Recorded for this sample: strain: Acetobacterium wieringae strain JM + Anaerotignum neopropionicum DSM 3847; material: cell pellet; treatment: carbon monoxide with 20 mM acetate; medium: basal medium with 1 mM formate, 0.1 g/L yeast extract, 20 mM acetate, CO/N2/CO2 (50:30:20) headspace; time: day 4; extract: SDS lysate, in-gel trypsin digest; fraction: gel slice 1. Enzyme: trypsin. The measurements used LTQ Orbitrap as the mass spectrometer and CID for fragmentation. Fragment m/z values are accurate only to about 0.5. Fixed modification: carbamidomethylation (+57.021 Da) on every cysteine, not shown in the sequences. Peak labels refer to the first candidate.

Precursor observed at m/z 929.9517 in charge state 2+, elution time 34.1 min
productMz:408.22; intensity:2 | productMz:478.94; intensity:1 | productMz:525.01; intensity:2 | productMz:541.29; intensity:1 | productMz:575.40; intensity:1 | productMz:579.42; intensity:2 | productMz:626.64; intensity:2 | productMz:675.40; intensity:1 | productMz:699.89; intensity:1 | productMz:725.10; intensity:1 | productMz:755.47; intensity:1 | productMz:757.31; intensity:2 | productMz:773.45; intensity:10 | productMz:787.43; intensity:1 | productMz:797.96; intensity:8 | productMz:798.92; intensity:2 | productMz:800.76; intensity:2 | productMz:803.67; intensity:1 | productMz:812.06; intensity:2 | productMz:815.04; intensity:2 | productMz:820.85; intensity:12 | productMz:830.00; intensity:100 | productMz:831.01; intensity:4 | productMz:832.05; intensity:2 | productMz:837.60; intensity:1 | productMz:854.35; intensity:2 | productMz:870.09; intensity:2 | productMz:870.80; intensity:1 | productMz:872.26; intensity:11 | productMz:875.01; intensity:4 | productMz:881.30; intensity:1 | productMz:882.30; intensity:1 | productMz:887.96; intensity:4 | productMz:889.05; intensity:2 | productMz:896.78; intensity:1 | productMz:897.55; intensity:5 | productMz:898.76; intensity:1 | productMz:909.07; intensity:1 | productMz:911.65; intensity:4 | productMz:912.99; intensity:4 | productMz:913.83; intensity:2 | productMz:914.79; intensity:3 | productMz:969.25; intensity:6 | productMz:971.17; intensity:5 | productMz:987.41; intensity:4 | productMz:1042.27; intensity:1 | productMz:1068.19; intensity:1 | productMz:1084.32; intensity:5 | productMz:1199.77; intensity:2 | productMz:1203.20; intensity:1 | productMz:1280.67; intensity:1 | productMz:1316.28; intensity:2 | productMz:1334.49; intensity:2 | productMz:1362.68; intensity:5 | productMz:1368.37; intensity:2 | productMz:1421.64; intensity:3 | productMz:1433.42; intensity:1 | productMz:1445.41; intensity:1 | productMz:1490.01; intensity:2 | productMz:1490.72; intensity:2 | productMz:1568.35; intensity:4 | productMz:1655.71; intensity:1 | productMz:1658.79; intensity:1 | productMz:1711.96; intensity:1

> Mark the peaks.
[(525.01, "y5"), (773.45, "y7"), (872.26, "y8"), (971.17, "y9"), (1084.32, "y10"), (1362.68, "y12"), (830.00, "y16++"), (987.41, "b10"), (1421.64, "b14"), (820.85, "y16-H2O++"), (408.22, "b5-H2O"), (969.25, "b10-H2O")]

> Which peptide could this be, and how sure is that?
1) SIPAGAYDLVVM[+15.9949]TSM[+15.9949]SGK [99%]

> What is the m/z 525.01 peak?
m/z 525.01 is due to y5, that is, the last 5 residues (SMSGK), charge 1+.

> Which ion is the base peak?
That's y16++ at m/z 830.00, in other words the last 16 residues (PAGAYDLVVMTSMSGK), charge 2+.